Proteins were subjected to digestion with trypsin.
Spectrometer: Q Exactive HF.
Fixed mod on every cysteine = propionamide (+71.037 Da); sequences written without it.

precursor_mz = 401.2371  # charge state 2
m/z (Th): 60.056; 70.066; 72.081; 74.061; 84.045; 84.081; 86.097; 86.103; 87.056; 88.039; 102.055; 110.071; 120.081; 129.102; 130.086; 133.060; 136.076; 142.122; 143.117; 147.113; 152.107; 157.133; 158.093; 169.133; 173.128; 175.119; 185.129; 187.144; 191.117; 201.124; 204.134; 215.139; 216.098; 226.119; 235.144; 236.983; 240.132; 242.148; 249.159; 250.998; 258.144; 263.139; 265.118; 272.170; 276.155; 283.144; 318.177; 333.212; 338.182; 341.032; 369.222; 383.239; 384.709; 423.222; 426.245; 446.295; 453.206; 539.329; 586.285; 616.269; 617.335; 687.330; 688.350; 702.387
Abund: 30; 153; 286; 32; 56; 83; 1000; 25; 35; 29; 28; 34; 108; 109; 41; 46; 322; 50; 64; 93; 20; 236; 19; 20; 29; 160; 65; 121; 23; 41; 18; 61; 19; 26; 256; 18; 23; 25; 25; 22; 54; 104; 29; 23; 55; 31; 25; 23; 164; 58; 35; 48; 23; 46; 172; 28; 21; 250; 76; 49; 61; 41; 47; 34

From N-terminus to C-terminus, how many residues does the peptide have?
Number of residues: 7.

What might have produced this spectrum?
VYLGPPR 0.90

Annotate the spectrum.
175.119 y1, 272.170 y2, 369.222 y3, 426.245 y4, 539.329 y5, 702.387 y6, 263.139 b2, 158.093 y1-NH3, 235.144 a2, 70.066 imm. P, 72.081 imm. V, 86.097 imm. L/I, 136.076 imm. Y

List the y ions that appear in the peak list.
y1, y2, y3, y4, y5 and y6.

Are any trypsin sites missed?
The peptide contains none.

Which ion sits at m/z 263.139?
At m/z 263.139 the ion is b2, which denotes the first 2 residues (VY), charge 1+.

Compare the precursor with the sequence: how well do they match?
A theoretical m/z of 401.2345 puts the error at +6.4 ppm.